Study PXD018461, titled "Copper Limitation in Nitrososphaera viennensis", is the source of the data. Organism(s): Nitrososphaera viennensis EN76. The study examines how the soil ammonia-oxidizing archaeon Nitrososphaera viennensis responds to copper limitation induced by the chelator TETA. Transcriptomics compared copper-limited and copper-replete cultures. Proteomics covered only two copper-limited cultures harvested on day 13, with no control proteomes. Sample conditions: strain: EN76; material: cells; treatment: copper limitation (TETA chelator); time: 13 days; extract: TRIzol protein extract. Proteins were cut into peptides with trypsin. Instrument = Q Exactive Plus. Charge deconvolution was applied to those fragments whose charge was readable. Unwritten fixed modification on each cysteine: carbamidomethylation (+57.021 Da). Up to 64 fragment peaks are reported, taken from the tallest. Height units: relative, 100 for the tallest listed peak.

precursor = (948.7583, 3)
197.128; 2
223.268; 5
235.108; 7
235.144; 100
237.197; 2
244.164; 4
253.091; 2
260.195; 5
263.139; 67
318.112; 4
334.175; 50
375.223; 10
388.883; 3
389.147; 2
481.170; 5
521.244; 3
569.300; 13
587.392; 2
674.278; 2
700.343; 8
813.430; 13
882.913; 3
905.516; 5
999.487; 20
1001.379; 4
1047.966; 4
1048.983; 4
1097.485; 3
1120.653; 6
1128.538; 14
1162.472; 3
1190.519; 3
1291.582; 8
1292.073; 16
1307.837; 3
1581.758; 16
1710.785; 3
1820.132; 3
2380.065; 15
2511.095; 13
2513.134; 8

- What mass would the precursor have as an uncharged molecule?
  2843.253 Da; that is (m/z − 1.00728) times 3.

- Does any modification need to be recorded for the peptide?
  No modifications to list.

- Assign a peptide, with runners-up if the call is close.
  VYAMDAVCSHEGGPLEEGELMGHDLK 99%

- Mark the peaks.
  235.108 is int YA | 235.144 is a2 | 253.091 is int HD | 260.195 is y2 | 263.139 is b2 | 318.112 is int AMD | 334.175 is b3 | 375.223 is y3 | 389.147 is int AMDA | 569.300 is y5 | 700.343 is y6 | 813.430 is y7 | 999.487 is y9 | 1047.966 is y19++ | 1097.485 is y20++ | 1128.538 is y10 | 1190.519 is y22++ | 1291.582 is y24++ | 1292.073 is y24++ M+1 | 1581.758 is y15 | 1710.785 is y16 | 2380.065 is y22 | 2511.095 is y23

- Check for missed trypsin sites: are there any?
  None.

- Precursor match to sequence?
  Against the calculated m/z of 948.7594, the error is -1.2 ppm.

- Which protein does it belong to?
  Rieske (2Fe-2S) domain protein (NVIE_028840, A0A060HKW5), residues 41 to 66.